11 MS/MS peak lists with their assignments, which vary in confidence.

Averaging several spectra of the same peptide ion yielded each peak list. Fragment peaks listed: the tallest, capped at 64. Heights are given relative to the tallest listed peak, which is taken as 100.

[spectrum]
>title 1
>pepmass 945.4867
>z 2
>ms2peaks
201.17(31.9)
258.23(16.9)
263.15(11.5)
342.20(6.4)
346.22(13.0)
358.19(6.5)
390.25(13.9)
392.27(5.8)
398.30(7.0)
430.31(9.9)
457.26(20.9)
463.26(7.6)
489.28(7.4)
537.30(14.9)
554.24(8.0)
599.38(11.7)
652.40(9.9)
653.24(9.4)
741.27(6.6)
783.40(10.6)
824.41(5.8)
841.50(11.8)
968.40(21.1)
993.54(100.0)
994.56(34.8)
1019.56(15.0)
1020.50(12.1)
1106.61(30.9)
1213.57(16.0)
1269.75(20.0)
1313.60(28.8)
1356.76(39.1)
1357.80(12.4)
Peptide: YAADLSYLPLMQEL[Label:13C(6)]EK - 0.90
Fragment matches:
y(8)	993.54
y(11)	1356.76
y(9)	1106.61
y(10)	1269.75
y(2)-H2O	258.23
y(11) 13C	1357.80
y(6)	783.40
y(5)	652.40

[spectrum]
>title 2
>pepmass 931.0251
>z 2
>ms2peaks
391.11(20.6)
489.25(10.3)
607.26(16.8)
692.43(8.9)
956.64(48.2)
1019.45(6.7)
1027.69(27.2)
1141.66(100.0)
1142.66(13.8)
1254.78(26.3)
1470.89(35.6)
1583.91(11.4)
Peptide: YNLTDINAAIALTQLVK - 0.90
Fragment matches:
y(11)	1141.66
y(9)	956.64
y(14)	1470.89
y(10)	1027.69
y(12)	1254.78
b(3)	391.11
b(5)	607.26
y(11) 13C	1142.66
y(15)	1583.91
a(6)	692.43

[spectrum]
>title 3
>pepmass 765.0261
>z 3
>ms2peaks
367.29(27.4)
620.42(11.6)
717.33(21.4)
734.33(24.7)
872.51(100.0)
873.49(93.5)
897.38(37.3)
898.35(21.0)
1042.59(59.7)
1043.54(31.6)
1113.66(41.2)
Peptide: VNEDEM[Oxidation]YPGEAGIDIYNL[Label:13C(6)]TK - 0.90
Fragment matches:
y(7)	872.51
y(9)	1042.59
y(10)	1113.66
b(7)	897.38
y(9) 13C	1043.54
y(3)	367.29
b(6)	734.33
b(6)-NH3	717.33
b(7) 13C	898.35

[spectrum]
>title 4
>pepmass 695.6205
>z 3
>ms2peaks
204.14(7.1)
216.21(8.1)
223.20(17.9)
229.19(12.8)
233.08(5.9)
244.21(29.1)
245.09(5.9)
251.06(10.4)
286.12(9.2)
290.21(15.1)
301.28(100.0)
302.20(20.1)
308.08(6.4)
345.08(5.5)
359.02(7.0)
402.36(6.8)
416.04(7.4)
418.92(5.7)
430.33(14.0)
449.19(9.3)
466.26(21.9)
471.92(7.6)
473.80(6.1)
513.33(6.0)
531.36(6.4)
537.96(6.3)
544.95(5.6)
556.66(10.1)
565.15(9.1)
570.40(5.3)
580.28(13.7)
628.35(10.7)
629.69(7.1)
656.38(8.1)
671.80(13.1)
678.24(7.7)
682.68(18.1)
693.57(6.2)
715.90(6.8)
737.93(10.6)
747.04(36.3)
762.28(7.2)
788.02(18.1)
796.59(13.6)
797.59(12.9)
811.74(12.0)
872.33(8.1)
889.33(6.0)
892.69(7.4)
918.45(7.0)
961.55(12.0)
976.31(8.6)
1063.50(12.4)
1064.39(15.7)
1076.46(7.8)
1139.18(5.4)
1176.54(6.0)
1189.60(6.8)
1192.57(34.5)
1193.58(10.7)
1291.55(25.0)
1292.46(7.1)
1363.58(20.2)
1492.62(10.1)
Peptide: YSGWVESSDNDEHYDPGK - 0.99
Fragment matches:
y(3)	301.28
y(13)²⁺	747.04
a(4)	466.26
y(12)	1363.58
y(12)²⁺	682.68
a(2)	223.20
y(5)²⁺ or b(3)-H2O	290.21
y(14)²⁺	796.59
y(17)²⁺	961.55
y(13)-H2O²⁺	737.93
b(2)	251.06
y(13)	1492.62
y(4)	416.04
b(15)²⁺	892.69
y(2)	204.14
y(10)	1189.60
y(14)³⁺	531.36
b(3)	308.08
y(9)²⁺	537.96
y(15)²⁺	889.33
b(2)-H2O	233.08

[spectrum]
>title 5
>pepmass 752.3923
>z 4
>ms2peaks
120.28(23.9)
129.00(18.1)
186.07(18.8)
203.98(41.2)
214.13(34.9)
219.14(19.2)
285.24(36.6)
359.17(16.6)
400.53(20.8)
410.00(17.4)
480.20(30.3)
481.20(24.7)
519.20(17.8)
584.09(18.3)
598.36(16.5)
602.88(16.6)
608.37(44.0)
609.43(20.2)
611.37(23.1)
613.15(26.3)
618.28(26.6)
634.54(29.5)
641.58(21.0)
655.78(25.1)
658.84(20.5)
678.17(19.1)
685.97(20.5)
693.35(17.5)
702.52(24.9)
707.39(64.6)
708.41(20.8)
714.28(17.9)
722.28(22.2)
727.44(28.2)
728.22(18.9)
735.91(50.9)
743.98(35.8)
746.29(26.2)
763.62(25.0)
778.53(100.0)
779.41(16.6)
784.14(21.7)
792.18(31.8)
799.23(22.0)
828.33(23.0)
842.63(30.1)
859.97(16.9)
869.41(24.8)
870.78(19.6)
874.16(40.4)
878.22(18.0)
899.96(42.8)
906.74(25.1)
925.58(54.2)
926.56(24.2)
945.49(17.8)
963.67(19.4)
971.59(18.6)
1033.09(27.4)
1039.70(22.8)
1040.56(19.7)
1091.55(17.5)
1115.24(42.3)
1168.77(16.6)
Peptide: VGGVATYRNSNFFGLVDGLNFAVQYLGK - 0.90
Fragment matches:
y(7)	778.53
y(6)	707.39
y(8)	925.58
b(14)²⁺	735.91
y(5)	608.37
b(21)²⁺	1115.24
y(2)	203.98
b(3)	214.13
b(15)²⁺	792.18
y(4)	480.20
y(8) 13C	926.56
imm(F)	120.28
y(9)	1039.70
y(6) 13C	708.41
y(5) 13C	609.43
a(3) or y(2)-H2O	186.07
a(2) or y(1)-H2O	129.00
a(11)	1091.55
y(7) 13C	779.41

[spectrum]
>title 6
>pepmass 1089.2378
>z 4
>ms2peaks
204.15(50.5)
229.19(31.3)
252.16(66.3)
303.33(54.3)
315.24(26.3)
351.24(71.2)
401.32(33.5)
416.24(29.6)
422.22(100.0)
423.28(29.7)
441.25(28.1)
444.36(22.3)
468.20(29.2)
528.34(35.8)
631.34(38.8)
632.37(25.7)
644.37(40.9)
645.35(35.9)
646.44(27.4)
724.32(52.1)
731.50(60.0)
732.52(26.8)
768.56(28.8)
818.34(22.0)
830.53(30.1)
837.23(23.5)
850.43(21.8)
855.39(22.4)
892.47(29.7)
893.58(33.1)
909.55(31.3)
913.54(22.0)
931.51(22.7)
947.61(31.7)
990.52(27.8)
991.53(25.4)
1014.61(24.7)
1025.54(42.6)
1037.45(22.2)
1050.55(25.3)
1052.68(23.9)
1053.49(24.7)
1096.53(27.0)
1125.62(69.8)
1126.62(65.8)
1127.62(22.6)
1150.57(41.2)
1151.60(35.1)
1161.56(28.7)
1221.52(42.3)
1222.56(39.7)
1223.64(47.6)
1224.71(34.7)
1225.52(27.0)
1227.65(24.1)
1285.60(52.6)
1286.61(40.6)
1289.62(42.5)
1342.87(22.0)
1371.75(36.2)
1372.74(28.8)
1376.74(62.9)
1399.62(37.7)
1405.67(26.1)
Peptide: VSIDTSSLQYENDDLMRPDFN[Deamidated]NDDYAIAC[Carbamidomethyl]C[Carbamidomethyl]VSPMIVGK - 0.30 or VSIDTSSLQYENDDLMRPDFNN[Deamidated]DDYAIAC[Carbamidomethyl]C[Carbamidomethyl]VSPMIVGK - 0.30 or VSIDTSSLQYEN[Deamidated]DDLMRPDFNNDDYAIAC[Carbamidomethyl]C[Carbamidomethyl]VSPMIVGK - 0.25
Fragment matches, assuming the first:
y(7)	731.50
y(3)	303.33
y(2)	204.15
b(11)	1223.64
y(11) or b(21)²⁺	1221.52
y(10)	1150.57
y(6)	644.37
y(10) 13C	1151.60
b(11) 13C	1224.71
y(8)	830.53
y(23)³⁺	892.47
y(4)	416.24
y(9)	990.52
y(7) 13C	732.52
y(13)	1405.67
y(18)²⁺	1014.61
b(9)	931.51
b(9)-H2O	913.54

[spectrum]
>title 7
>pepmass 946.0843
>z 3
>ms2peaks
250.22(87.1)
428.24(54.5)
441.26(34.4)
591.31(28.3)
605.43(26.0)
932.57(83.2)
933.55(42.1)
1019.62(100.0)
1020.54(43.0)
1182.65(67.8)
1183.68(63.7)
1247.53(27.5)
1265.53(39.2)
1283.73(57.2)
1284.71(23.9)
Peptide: SPDQYGDNC[Carbamidomethyl]EVC[Carbamidomethyl]GATYSPTEL[Label:13C(6)]IEPK - 0.90
Fragment matches:
y(9)	1019.62
y(8)	932.57
y(10)	1182.65
y(10) 13C	1183.68
y(11)	1283.73
b(4)	428.24
y(9) 13C	1020.54
y(8) 13C	933.55
b(11)	1265.53
b(5)	591.31
b(11)-H2O	1247.53
y(5)	605.43
y(11) 13C	1284.71

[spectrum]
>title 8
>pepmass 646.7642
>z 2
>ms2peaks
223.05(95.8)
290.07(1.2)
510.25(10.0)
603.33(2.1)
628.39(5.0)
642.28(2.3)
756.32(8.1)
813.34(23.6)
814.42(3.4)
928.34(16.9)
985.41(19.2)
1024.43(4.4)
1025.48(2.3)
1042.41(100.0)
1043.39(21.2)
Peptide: SYGGN[Deamidated]GDMTYAR - 0.99
Fragment matches:
y(10)	1042.41
a(2)	223.05
y(7)	813.34
y(10) 13C	1043.39
y(9)	985.41
y(8)	928.34
y(4)	510.25
y(6)	756.32
y(10)-H2O	1024.43
y(7) 13C	814.42
y(11)²⁺	603.33
b(3)-H2O	290.07

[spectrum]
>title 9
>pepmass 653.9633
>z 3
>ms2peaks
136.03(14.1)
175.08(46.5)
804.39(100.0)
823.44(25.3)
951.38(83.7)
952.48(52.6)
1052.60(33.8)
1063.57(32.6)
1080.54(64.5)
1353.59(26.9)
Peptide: SSTVMTGEDTFHYESLR - 0.90
Fragment matches:
y(6)	804.39
y(7)	951.38
y(7) 13C	952.48
y(1) or b(2)	175.08
y(8)	1052.60
y(11)	1353.59
imm(Y)	136.03

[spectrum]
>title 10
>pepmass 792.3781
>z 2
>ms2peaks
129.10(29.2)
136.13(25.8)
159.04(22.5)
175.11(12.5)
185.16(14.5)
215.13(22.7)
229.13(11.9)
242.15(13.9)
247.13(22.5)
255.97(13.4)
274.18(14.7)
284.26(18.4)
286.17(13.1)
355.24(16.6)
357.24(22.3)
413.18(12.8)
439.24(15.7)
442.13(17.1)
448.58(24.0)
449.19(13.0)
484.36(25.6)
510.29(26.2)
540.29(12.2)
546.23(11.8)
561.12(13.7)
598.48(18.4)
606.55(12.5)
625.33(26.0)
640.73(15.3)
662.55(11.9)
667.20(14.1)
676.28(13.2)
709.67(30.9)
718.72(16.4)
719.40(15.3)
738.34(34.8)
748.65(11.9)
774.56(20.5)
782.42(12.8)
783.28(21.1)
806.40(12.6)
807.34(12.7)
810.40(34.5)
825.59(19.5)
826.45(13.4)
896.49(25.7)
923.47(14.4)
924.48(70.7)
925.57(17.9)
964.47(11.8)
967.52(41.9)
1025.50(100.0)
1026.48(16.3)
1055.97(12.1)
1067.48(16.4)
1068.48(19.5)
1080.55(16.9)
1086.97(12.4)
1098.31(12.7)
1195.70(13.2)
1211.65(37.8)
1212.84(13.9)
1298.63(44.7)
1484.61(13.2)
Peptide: VN[Deamidated]ASWTWLDATYR - 0.99
Fragment matches:
y(8)	1025.50
y(7)	924.48
y(10)	1298.63
y(9)	1211.65
y(6)	738.34
y(4)	510.29
y(5)	625.33
imm(Y)	136.13
b(2)	215.13
imm(W)	159.04
prec-H2O²⁺	783.28
y(7) 13C	925.57
b(4)-H2O	355.24
y(8) 13C	1026.48
y(3)	439.24
y(9) 13C	1212.84
y(12)	1484.61
b(3)	286.17
y(9)²⁺	606.55
y(1)	175.11

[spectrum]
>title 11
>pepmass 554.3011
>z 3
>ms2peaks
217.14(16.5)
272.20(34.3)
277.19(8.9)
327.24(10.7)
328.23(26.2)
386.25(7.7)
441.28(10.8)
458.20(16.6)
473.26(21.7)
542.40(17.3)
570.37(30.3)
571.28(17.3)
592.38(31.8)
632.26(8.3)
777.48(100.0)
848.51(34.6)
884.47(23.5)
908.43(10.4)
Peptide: VLDELDQAWL[Label:13C(6)]PVEK - 0.90
Fragment matches:
y(6)	777.48
y(7)	848.51
b(5)	570.37
b(3)	328.23
b(8)	884.47
a(5)	542.40

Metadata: The sample was taken from Escherichia coli. The technique used to fragment the peptides was HCD. Fragment masses are of low resolution, good to about 0.5 m/z.